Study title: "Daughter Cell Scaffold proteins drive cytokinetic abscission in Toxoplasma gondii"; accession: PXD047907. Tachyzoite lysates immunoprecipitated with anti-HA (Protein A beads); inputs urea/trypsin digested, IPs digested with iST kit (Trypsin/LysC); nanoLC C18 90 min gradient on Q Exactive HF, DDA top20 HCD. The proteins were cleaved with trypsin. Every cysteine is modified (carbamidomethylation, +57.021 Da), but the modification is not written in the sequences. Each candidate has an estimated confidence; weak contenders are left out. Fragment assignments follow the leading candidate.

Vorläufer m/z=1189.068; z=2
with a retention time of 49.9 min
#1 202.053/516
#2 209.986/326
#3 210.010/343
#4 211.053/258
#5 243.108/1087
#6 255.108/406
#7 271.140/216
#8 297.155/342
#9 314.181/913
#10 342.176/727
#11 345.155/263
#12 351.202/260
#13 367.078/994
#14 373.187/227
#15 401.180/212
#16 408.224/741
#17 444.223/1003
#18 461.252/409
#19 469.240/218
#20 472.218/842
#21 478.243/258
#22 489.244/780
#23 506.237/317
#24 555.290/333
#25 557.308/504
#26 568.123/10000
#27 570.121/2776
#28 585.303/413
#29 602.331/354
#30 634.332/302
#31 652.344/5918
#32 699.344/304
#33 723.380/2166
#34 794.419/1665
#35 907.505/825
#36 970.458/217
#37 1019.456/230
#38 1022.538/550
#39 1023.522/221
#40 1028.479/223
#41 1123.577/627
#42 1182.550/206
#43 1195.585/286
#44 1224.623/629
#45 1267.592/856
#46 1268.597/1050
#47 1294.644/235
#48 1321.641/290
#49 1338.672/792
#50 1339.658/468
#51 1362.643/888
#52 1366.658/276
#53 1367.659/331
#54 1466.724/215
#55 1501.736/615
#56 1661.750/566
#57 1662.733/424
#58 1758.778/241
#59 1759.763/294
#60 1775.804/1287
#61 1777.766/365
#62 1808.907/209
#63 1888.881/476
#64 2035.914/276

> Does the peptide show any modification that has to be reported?
None to report.

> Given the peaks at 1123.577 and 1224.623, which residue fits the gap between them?
A residue mass of 101.048, that of threonine (T), matches the observed gap of 101.046.

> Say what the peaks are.
243.11 (b3), 271.14 (internal GNV), 314.18 (a4), 342.18 (b4), 351.20 (y3), 373.19 (internal APFG), 408.22 (y4), 461.25 (a5), 472.22 (b5-NH3), 489.24 (b5), 506.24 (internal PFGGF), 555.29 (y5), 585.30 (b6-NH3), 602.33 (b6), 652.34 (y6), 699.34 (b7-NH3), 723.38 (y7), 794.42 (y8), 907.51 (y9), 1022.54 (y10), 1123.58 (y11), 1224.62 (y12), 1321.64 (y13-NH3), 1338.67 (y13), 1501.74 (y14), 1661.75 (y15), 1758.78 (y16-NH3), 1775.80 (y16), 1888.88 (y17)

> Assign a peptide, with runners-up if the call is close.
AGNVFINCYNTTDIAAPFGGFK
Probability correct: 99%

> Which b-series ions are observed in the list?
b3, b4, b5 and b6.

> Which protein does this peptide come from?
Aldehyde dehydrogenase (TGGT1_222160, S7VZX7), residues 438 to 459.

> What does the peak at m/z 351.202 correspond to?
The annotation at m/z 351.202 is y3, which stands for the last 3 residues (GFK), charge 1+.